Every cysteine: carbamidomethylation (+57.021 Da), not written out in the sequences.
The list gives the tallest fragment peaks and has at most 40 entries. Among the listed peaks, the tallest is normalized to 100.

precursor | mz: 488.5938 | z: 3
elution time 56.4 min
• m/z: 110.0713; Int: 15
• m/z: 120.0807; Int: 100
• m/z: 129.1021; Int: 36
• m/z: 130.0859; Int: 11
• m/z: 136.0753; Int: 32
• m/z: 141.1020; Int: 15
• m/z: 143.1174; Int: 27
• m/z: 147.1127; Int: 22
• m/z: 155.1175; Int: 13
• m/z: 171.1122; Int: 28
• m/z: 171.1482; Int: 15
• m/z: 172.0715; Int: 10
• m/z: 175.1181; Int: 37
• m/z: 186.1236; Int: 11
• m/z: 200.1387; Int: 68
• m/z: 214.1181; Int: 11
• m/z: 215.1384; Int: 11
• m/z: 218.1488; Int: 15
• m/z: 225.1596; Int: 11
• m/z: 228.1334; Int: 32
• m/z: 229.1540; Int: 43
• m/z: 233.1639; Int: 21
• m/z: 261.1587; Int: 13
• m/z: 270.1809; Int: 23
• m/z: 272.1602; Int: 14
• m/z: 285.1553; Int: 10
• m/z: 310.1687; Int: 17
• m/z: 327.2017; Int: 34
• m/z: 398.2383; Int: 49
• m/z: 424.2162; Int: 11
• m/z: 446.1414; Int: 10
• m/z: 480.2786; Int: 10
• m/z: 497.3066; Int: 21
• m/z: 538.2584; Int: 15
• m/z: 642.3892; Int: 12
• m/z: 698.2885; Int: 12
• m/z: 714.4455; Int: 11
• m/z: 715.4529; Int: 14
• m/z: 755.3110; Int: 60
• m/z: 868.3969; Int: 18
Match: NIVAVVLGCNNYK, secure
Matched intensity: 55% | Bonds covered: 10 of 12 | Species: Phaeodactylum tricornutum | Observed mass: 1462.760 Da | Stretches of unproven order: N1-I2, N11-Y12
Peak labels: 129.1021 y1-H2O, 130.0859 y1-NH3, 136.0753 immonium Y, 143.1174 internal-VA-CO, 147.1127 y1, 171.1122 internal-VA, 200.1387 a2, 228.1334 b2, 270.1809 internal-VAV, 327.2017 b3, 398.2383 b4, 424.2162 y3, 446.1414 internal-GCNN, 480.2786 b5-NH3, 497.3066 b5, 538.2584 y4, 698.2885 y5, 755.3110 y6, 868.3969 y7

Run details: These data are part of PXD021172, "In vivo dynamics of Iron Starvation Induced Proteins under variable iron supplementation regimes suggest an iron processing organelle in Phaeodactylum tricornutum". Source species: Phaeodactylum tricornutum. The protease here was trypsin. Instrument: Q Exactive Plus.